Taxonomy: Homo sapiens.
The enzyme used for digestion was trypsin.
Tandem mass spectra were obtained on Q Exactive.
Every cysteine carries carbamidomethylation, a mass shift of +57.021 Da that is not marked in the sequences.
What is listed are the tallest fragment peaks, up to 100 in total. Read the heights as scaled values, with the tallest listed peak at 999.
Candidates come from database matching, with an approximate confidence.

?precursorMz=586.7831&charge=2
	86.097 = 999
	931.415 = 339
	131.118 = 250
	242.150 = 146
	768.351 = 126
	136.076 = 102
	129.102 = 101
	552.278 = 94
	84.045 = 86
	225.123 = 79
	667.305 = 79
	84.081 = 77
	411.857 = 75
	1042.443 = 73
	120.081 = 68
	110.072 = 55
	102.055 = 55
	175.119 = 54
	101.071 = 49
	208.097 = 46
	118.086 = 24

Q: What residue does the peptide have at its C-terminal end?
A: It is arginine (R).

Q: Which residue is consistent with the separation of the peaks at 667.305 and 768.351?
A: The gap comes to 101.046. The residue that fits is threonine (T), residue mass 101.048.

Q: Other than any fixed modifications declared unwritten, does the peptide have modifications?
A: Negative.

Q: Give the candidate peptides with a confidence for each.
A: LQYTDETFR
Posterior probability: 99%
Other candidates: nothing close

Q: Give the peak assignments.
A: [(84.045, "E-H2O immonium"), (86.097, "L/I immonium"), (101.071, "Q immonium"), (102.055, "E immonium"), (120.081, "F immonium"), (136.076, "Y immonium"), (175.119, "y1"), (225.123, "b2-NH3"), (242.150, "b2"), (552.278, "y4"), (667.305, "y5"), (768.351, "y6"), (931.415, "y7"), (1042.443, "y8-NH3")]

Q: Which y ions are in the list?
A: y1, y4, y5, y6 and y7.

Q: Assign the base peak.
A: m/z 86.097 corresponds to L/I immonium, i.e. the immonium ion of leucine or isoleucine.

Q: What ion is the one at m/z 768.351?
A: Assignment for m/z 768.351: y6, i.e. the last 6 residues (TDETFR), charge 1+.

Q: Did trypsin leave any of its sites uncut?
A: Count: 0.